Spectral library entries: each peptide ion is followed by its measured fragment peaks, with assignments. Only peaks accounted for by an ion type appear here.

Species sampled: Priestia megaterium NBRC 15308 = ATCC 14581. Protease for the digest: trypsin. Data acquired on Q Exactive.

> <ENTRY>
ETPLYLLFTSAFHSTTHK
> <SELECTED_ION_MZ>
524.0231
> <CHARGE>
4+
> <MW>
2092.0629
147.113 = 28 y1; 183.149 = 99 int PL-CO; 199.181 = 15 int LL-CO; 211.144 = 93 int PL; 213.087 = 20 b2-H2O;
221.128 = 25 int FT-CO; 227.175 = 12 int LL; 231.113 = 12 int FT-H2O; 239.114 = 12 int TH; 249.123 = 16 int FT;
249.159 = 52 int LY-CO; 266.161 = 29 y2-H2O; 277.155 = 47 int LY; 285.134 = 27 int FH; 310.140 = 46 b3-H2O;
355.683 = 18 y6²⁺; 374.207 = 100 int PLY; 385.218 = 11 y3; 390.236 = 16 int LYL; 423.224 = 75 b4-H2O;
427.191 = 14 int HSTT; 429.215 = 17 y7²⁺; 443.206 = 12 int SAFH; 486.266 = 14 y4; 487.292 = 43 int PLYL;
555.289 = 23 y5-H2O; 573.299 = 62 y5; 586.287 = 51 b5-H2O; 604.295 = 18 b5; 692.347 = 37 y6-H2O;
693.329 = 10 y6-NH3; 699.371 = 43 b6-H2O; 710.356 = 50 y6; 717.379 = 16 b6; 839.417 = 21 y7-H2O;
857.426 = 33 y7; 997.479 = 19 y9-H2O; 1015.497 = 69 y9; 1098.527 = 35 y10-H2O; 1116.539 = 72 y10;
1245.598 = 21 y11-H2O; 1263.612 = 23 y11
END
Confidence: 0.99

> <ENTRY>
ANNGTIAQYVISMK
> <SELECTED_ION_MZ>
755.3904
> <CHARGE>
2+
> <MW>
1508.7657
129.102 = 60 y1-H2O; 130.086 = 37 y1-NH3; 136.076 = 100 immonium Y; 147.113 = 57 y1; 169.061 = 29 b2-NH3;
186.086 = 35 b2; 278.152 = 16 y2; 313.186 = 8 int IAQ; 363.166 = 28 int AQY; 365.184 = 57 y3;
391.197 = 11 int QYV; 478.268 = 36 y4; 740.395 = 24 y6; 868.465 = 10 y7; 939.495 = 62 y8
END
Confidence: 0.99

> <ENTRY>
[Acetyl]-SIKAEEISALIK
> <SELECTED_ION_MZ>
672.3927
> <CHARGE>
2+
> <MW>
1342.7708
101.107 = 2 immonium K; 129.102 = 100 y1-H2O; 130.086 = 15 y1-NH3; 147.113 = 15 y1; 215.138 = 2 a2;
225.123 = 5 b2-H2O; 242.186 = 9 y2-H2O; 243.134 = 2 b2; 254.149 = 3 int ISA-H2O; 260.197 = 8 y2;
272.159 = 7 int ISA; 330.128 = 3 int AEE; 373.279 = 3 y3; 385.245 = 2 int ISAL; 424.256 = 5 b4-H2O;
441.733 = 3 b8-H2O²⁺; 442.265 = 5 b4; 443.213 = 3 int AEEI; 444.317 = 2 y4; 531.349 = 4 y5;
551.330 = 4 y10²⁺; 571.309 = 3 b5; 644.435 = 3 y6; 700.348 = 4 b6; 773.475 = 4 y7;
882.454 = 3 b8-H2O; 902.515 = 5 y8; 973.554 = 13 y9
END
Confidence: 0.99

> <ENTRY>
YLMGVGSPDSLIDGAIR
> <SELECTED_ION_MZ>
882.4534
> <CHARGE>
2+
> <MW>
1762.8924
129.102 = 8 int GV-CO; 136.076 = 52 immonium Y; 157.097 = 4 int GV; 158.092 = 2 y1-NH3; 175.119 = 16 y1;
189.069 = 12 int MG; 201.123 = 2 int SL; 213.087 = 2 int PD; 217.137 = 4 int LM-CO; 244.092 = 2 int DGA;
245.132 = 4 int LM; 249.160 = 44 a2; 271.175 = 5 y2-NH3; 277.154 = 23 b2; 288.137 = 11 int MGV;
302.153 = 6 int LMG; 390.186 = 3 b3-H2O; 399.234 = 2 y4-NH3; 416.261 = 100 y4; 437.220 = 3 a4;
465.215 = 4 b4; 528.785 = 2 y10²⁺; 531.288 = 9 y5; 644.371 = 11 y6; 757.456 = 4 y7;
826.483 = 2 y8-H2O; 844.488 = 48 y8; 959.512 = 6 y9; 1056.566 = 47 y10; 1143.600 = 12 y11;
1182.607 = 9 y12-H2O; 1200.621 = 54 y12; 1299.682 = 3 y13; 1356.713 = 12 y14; 1487.749 = 5 y15
END
Confidence: 0.99